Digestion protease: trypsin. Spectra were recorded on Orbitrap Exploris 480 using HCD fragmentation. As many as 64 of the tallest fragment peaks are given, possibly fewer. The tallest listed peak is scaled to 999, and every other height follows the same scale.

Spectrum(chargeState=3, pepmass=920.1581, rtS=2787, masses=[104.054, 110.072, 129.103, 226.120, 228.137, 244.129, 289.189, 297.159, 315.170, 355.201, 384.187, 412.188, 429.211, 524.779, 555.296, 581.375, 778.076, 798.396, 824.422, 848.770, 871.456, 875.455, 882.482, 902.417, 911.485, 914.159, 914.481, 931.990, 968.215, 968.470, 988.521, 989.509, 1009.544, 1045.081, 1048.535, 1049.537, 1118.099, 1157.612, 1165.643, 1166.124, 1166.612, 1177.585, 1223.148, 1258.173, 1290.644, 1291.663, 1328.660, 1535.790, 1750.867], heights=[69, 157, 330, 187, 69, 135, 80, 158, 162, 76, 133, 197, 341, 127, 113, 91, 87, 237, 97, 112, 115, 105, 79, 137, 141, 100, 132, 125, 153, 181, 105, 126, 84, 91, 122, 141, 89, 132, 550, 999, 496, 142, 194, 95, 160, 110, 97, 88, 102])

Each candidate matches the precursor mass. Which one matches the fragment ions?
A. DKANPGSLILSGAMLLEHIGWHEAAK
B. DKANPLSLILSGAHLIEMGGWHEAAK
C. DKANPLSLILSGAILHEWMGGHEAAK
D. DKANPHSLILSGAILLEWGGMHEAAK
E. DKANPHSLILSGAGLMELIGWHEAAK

Result: A, DKANPGSLILSGAMLLEHIGWHEAAK.

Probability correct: 99%
Marked peaks:
| m/z | ion |
|---|---|
| 289.189 | y3 |
| 555.296 | y5 |
| 798.396 | y7 |
| 911.485 | y8 |
| 1048.535 | y9 |
| 524.779 | y9²⁺ |
| 1177.585 | y10 |
| 1290.644 | y11 |
| 875.455 | y16²⁺ |
| 931.990 | y17²⁺ |
| 988.521 | y18²⁺ |
| 1045.081 | y19²⁺ |
| 1165.643 | y22²⁺ |
| 1258.173 | y24²⁺ |
| 244.129 | b2 |
| 315.170 | b3 |
| 429.211 | b4 |
| 1009.544 | b20²⁺ |
| 129.103 | y1-H2O |
| 226.120 | b2-H2O |
| 297.159 | b3-H2O |
| 412.188 | b4-NH3 |
| 914.159 | prec-H2O³⁺ |
| 914.481 | prec-NH3³⁺ |
| 355.201 | internal PGSL |
| 581.375 | internal PGSLIL |
| 104.054 | imm M |
| 110.072 | imm H |
| 1049.537 | y9 iso1 |